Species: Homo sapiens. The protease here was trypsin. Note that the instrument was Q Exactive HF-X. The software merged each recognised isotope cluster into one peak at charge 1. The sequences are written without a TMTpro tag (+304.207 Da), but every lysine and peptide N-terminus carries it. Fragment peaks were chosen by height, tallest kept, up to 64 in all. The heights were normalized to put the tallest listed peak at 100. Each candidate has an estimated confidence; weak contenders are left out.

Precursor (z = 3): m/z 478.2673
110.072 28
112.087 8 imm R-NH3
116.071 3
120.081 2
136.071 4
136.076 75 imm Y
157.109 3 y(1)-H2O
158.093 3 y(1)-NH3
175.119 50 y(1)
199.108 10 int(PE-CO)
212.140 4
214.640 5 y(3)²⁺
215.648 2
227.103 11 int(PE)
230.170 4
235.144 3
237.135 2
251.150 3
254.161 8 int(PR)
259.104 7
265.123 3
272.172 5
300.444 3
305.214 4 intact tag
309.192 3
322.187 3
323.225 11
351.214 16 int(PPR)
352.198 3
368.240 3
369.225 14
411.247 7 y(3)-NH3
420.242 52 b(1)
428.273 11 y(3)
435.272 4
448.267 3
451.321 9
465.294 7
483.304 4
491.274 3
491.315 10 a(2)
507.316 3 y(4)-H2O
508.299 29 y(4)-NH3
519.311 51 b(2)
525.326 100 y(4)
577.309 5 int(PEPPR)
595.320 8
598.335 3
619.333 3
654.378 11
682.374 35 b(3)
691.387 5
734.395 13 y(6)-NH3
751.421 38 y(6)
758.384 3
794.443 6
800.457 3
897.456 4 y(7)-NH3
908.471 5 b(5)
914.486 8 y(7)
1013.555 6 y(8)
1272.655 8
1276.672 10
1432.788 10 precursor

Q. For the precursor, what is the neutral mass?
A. Neutral mass: 1431.780 Da; formula: (m/z − 1.00728) × 3.

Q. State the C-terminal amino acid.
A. Arginine, i.e. R.

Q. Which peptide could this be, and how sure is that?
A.
- DVYPEPPRR: near certain, 99%

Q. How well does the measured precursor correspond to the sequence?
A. The expected m/z is 478.2671, making the error +0.4 ppm.

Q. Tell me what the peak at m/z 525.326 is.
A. The ion y(4) gives the peak at m/z 525.326; it corresponds to the last 4 residues (PPRR), charge 1+.

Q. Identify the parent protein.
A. NADH dehydrogenase [ubiquinone] 1 beta subcomplex subunit 10 (NDUFB10, O96000), residues 8 to 16.

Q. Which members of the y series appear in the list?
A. y1, y3, y4, y6, y7 and y8.